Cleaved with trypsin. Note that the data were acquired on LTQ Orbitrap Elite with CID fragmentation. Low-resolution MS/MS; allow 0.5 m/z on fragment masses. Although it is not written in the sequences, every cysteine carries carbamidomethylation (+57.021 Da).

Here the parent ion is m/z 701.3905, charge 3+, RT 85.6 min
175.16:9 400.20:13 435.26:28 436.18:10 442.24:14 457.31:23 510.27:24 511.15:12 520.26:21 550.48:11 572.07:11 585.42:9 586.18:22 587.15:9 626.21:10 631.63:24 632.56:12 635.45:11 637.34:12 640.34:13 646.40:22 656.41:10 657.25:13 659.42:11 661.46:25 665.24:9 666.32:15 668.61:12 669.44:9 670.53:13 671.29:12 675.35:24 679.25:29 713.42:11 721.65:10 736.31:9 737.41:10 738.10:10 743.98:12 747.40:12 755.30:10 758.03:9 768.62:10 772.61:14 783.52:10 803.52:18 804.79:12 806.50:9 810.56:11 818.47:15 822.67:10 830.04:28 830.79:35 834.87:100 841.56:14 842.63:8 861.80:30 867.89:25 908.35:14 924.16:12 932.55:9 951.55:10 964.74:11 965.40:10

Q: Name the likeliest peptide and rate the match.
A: VRLELTELEAIREDFLR
Confidence in the match: 0.99
Alternatives: n/a

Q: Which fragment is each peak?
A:
y1: 175.16
y3: 435.26
y3 M+1: 436.18
y8++: 510.27
y4: 550.48
y10++: 631.63
y5: 679.25
b14++: 834.87
b7: 841.56
b7 M+1: 842.63
y15++: 924.16
b16++: 964.74

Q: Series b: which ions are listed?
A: b7, b14 and b16.

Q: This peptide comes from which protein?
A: TBC1 domain family member 2B (TBC1D2B, Q9UPU7), residues 928 to 944.

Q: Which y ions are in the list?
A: y1, y3, y4, y5, y8, y10 and y15.